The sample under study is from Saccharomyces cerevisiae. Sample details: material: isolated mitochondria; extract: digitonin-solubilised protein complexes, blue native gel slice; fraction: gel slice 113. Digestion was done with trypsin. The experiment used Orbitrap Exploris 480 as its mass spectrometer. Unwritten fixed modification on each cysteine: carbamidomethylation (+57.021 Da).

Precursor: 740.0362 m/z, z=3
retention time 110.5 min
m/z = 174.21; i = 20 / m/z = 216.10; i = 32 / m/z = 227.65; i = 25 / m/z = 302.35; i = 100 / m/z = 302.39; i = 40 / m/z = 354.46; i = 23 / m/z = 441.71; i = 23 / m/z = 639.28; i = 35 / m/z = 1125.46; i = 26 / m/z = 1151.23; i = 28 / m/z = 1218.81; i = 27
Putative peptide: TNPPSLLSVALDELESTCSGK
Probability: 60%
Annotated peaks:
639.28	y6
1125.46	y10
216.10	b2